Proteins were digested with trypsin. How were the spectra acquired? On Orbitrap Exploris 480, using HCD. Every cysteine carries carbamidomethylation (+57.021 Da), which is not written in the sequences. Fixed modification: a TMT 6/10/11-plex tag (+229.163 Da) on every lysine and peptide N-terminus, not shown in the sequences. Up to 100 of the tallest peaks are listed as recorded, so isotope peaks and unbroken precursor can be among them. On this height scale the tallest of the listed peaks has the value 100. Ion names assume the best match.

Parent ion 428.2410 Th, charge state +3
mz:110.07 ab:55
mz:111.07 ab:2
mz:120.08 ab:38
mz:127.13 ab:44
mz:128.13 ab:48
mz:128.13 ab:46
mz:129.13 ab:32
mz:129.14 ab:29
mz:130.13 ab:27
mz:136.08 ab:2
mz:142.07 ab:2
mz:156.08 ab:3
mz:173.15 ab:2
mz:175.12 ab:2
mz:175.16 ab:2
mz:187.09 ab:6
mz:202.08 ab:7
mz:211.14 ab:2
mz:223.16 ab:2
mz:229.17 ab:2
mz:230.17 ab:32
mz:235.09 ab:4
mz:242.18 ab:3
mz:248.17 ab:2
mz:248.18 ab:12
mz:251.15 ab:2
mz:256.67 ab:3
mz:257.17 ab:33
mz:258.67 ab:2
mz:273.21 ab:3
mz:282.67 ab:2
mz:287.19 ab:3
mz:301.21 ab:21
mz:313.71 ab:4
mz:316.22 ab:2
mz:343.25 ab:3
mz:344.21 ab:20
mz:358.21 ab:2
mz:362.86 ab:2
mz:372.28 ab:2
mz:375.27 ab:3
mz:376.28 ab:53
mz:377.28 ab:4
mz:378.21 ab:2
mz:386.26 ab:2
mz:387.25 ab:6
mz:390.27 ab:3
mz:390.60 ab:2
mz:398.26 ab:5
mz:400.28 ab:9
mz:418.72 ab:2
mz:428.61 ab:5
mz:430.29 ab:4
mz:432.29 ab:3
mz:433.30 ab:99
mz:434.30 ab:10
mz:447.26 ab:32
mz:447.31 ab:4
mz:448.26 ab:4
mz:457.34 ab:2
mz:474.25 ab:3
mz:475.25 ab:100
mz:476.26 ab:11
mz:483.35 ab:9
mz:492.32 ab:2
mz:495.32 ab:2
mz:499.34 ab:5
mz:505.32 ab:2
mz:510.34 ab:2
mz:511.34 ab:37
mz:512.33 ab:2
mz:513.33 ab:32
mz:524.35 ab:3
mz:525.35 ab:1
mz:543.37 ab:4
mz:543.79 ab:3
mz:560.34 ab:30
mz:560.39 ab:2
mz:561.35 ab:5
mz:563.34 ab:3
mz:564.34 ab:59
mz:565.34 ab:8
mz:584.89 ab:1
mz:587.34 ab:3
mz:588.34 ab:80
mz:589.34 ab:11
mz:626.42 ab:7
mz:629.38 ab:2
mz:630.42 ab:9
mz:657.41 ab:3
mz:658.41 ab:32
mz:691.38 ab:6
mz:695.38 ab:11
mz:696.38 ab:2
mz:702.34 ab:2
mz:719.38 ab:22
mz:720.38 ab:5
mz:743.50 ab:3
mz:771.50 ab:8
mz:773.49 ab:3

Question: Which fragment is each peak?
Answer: y1 +K at 376.28 | y2 +G at 433.30 | y3 +M at 564.34 | y3++ at 282.67 | y4 +M at 695.38 | b1 +G at 287.19 | b2 +G at 344.21 | b3 +M at 475.25 | b4 +I at 588.34 | b5 +M at 719.38 | a2 at 316.22 | a3 at 447.26 | a4 at 560.34 | a5 at 691.38 | intact tag at 230.17 | reporter ion at 127.13 | reporter ion at 128.13 | reporter ion at 128.13 | reporter ion at 129.13 | reporter ion at 129.14 | reporter ion at 130.13 | y1 13C at 377.28 | y2 13C at 434.30 | a3 13C at 448.26 | b3 13C at 476.26 | a4 13C at 561.35 | y3 13C at 565.34 | b4 13C at 589.34 | y4 13C at 696.38 | b5 13C at 720.38

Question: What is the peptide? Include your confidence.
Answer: GGMIMMGK [0.99]

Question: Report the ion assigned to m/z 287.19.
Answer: For m/z 287.19, the assignment is b1: the first residue (G), charge 1+.

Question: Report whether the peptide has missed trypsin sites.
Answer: No, none.

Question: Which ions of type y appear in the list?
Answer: y1, y2, y3 and y4.

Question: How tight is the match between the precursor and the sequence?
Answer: The m/z should be 428.2410 in theory, so the error is -0.1 ppm.